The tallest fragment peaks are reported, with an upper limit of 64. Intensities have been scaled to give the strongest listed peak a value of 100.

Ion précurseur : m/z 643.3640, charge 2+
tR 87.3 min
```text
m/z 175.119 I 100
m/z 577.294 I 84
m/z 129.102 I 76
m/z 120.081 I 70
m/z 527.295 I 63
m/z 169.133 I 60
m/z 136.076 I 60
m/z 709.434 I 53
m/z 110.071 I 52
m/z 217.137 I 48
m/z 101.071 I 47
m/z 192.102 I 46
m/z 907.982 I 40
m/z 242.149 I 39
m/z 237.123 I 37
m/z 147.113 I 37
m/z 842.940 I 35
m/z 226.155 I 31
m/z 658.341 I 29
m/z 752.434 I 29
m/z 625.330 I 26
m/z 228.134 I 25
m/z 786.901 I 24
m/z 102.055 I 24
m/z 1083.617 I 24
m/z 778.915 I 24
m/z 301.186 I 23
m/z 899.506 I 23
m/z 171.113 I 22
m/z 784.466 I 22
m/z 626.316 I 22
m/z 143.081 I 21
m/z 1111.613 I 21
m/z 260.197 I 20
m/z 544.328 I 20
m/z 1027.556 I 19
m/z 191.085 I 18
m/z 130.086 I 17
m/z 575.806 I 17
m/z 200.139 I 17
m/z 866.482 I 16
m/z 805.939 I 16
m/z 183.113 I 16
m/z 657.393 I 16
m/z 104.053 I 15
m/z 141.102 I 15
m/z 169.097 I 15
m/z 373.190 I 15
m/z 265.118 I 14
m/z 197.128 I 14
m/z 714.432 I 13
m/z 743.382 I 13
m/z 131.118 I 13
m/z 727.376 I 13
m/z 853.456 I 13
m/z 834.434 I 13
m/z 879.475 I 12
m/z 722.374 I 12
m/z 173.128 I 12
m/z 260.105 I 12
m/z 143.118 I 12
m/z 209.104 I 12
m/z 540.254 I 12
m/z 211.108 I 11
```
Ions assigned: none
Top candidate: no peptide assigned
Observed mass: 1284.713 Da

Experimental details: The study's record names Homo sapiens and Mus musculus. The protease here was trypsin. Recorded on Q Exactive.